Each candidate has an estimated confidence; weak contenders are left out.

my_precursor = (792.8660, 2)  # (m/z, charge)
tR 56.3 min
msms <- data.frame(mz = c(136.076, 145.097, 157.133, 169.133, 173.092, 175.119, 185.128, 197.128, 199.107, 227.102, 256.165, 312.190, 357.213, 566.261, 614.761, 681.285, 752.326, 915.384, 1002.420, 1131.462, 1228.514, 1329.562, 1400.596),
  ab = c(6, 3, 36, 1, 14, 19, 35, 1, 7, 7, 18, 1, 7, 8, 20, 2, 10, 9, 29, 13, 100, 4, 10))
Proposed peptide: AIATPESYADM[Dioxidation]LDR, probability 60% / AIATPESYADM[Dioxidation]IDR, probability 30%
Identified fragments (top candidate): 1228.514 = y10; 157.133 = a2; 185.128 = b2; 1002.420 = y8; 614.761 = y10^2+; 175.119 = y1; 256.165 = b3; 173.092 = int(AT); 1131.462 = y9; 752.326 = y6; 1400.596 = y12; 915.384 = y7; 566.261 = y4; 227.102 = int(PE); 199.107 = int(TP); 357.213 = b4; 136.076 = imm(Y); 1329.562 = y11; 145.097 = int(AT-CO); 681.285 = y5

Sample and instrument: The sample: organism: Homo sapiens (ancient); material: dental calculus; extract: demineralized, SP3 protein extraction. Proteolytic enzyme: trypsin. The spectra were recorded on Q Exactive.